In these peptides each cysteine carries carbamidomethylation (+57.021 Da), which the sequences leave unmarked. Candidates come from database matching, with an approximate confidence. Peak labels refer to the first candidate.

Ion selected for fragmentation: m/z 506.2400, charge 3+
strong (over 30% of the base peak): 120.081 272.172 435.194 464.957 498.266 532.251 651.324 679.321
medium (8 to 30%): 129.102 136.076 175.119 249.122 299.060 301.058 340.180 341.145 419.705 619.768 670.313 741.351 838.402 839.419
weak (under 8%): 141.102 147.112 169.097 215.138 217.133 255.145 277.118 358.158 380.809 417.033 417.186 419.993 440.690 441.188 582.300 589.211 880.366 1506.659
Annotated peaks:
- Imm-F, 120.08
- Imm-Y, 136.08
- int(PA-CO), 141.10
- int(PA), 169.10
- y1, 175.12
- y2-NH3, 255.15
- y2, 272.17
- int(PAGD), 341.15
- b3-H2O, 417.19
- y8++, 419.71
- b3, 435.19
- y4, 498.27
- b4, 532.25
- a5, 651.32
- y6, 670.31
- b5, 679.32
- y7, 741.35
- y8, 838.40
Call: RYDPFPAGDPEPR, strong, 90%
Molecular formula: C68H97N19O21
Calculated monoisotopic mass: 1515.7106 Da
Cleavages seen: 8 of 12
Protein match: Growth/differentiation factor 10 (GDF10, P55107)
Residues: 265-277
Organism: Homo sapiens
Measured neutral mass: 1515.698 Da
Residues whose order the peaks leave open: R1-D3, G8-D9, P10-E11

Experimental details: The sample derives from Homo sapiens. Fragmentation method: HCD.